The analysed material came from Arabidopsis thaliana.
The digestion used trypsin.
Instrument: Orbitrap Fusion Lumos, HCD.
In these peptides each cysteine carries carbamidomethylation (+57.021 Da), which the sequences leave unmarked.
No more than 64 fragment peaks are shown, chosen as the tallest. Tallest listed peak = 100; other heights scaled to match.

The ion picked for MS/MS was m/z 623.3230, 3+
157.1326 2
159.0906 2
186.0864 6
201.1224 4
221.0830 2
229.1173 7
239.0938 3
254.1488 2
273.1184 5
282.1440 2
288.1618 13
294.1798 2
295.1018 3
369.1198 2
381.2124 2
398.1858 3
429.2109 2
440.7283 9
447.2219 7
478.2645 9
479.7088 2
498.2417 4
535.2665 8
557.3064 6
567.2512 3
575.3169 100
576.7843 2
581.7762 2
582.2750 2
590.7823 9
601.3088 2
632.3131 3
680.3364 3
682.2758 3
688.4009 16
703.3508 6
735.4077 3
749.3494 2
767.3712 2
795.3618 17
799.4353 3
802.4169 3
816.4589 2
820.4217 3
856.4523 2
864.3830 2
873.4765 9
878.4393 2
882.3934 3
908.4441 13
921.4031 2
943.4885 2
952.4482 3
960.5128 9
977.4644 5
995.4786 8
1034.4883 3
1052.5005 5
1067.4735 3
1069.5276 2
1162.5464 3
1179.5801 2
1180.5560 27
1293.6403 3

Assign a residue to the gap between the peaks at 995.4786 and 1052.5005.
Subtraction gives 57.0219, which matches the residue mass of glycine (G) (57.0215).

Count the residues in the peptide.
17 residues.

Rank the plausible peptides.
LDLSHNN[Deamidated]LSGQIPPSFK, probability 90%; else LDLSHN[Deamidated]NLSGQIPPSFK, probability 5%
Positional isomers that this scan does not fully resolve.

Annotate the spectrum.
y2 at 294.18; y3 at 381.21; y4 at 478.26; y5 at 575.32; y5^2 at 288.16; y6 at 688.40; y7 at 816.46; y8 at 873.48; y9 at 960.51; y15^2 at 820.42; b2 at 229.12; b6 at 680.34; b7 at 795.36; b7^2 at 398.19; b8 at 908.44; b9 at 995.48; b9^2 at 498.24; b10 at 1052.50; b11 at 1180.56; b11^2 at 590.78; b12 at 1293.64; y5-H2O at 557.31; y7-NH3 at 799.44; y8-NH3 at 856.45; y9-NH3 at 943.49; b9-H2O at 977.46; b10-H2O at 1034.49; b11-H2O at 1162.55; b11-H2O^2 at 581.78; a2 at 201.12; a7 at 767.37; int. GQ at 186.09; int. SGQ at 273.12; int. PPS at 282.14; int. PPSF at 429.21; b11-H2O^2 iso1 at 582.28